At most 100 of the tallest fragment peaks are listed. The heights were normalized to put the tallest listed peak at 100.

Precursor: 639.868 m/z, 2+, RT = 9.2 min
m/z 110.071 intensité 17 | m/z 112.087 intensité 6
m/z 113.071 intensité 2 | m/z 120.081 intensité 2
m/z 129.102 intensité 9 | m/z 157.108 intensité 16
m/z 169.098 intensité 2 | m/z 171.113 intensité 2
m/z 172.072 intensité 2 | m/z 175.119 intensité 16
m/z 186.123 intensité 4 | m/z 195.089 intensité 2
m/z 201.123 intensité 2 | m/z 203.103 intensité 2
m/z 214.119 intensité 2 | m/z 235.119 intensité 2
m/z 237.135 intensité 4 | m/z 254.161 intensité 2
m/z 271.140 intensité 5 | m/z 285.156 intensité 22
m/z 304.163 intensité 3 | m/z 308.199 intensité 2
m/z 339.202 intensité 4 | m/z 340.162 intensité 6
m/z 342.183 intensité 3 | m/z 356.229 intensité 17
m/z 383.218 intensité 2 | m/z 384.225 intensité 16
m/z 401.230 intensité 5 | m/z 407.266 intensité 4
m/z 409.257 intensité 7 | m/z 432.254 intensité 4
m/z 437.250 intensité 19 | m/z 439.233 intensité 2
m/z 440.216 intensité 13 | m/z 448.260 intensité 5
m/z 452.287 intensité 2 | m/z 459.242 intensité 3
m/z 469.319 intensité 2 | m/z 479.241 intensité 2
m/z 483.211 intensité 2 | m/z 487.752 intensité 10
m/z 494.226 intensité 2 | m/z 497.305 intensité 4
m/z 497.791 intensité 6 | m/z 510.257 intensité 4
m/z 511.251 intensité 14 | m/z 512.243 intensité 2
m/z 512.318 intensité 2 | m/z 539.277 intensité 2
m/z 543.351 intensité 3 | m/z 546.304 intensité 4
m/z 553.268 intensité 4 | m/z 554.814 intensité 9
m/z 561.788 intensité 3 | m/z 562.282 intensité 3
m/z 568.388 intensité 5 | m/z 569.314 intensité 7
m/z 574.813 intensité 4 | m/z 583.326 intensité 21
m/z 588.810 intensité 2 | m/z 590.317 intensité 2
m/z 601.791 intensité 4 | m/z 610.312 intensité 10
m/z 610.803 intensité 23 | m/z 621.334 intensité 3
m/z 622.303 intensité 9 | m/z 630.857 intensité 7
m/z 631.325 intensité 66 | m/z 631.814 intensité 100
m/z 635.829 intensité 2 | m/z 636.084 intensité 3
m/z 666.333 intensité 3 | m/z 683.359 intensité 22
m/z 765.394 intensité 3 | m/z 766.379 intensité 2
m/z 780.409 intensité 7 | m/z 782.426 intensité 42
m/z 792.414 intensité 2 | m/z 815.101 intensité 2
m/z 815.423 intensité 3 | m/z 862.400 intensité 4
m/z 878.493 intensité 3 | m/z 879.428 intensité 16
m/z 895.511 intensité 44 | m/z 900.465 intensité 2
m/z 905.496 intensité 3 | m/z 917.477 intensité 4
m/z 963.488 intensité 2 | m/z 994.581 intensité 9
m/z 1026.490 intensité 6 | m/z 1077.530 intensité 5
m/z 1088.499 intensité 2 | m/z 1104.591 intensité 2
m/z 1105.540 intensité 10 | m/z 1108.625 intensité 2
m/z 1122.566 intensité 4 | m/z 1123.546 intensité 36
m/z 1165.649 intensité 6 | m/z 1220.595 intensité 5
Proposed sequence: IGNVIVNHKER
P(correct): 0.99
Mods: none
Chemical formula: C55H95N19O16
Theoretical neutral mass: 1277.7204 Da
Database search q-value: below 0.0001
Protein: Lipoprotein (Amuc_0524, B2UNZ2)
Species: Akkermansia muciniphila
Assignments: 895.511 (y7) | 782.426 (y6) | 285.156 (b3) | 683.359 (y5) | 583.326 (y10 2+) | 110.071 (H immonium) | 356.229 (a4) | 384.225 (b4) | 157.108 (y1-H2O) | 175.119 (y1) | 554.814 (y9 2+) | 994.581 (y8) | 569.314 (y4) | 630.857 (precursor-H2O 2+) | 1165.649 (y10) | 112.087 (R-NH3 immonium) | 497.791 (y8 2+) | 448.260 (y7 2+) | 271.140 (int. GNV) | 497.305 (b5) | 574.813 (y10-NH3 2+) | 546.304 (y9-NH3 2+) | 432.254 (y3) | 765.394 (y6-NH3) | 878.493 (y7-NH3) | 304.163 (y2) | 666.333 (y5-NH3) | 342.183 (y5 2+) | 171.113 (b2) | 1108.625 (y9)
Another precursor seems to contribute: RPFPPGQHGMR, 2+, precursor 640.33. Ions: 254.161 (b2) | 401.230 (b3) | 879.428 (y8) | 917.477 (b8) | 1026.490 (y9) | 1105.540 (b10) | 1123.546 (y10)

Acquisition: The material is from Akkermansia muciniphila ATCC BAA-835. Recorded for this sample: strain: MucT (ATCC BAA-835); material: cells; medium: basal medium; treatment: vehicle control; time: 12 h. Digestion enzyme: trypsin. The spectra come from Orbitrap Exploris 480, and fragmentation was by HCD.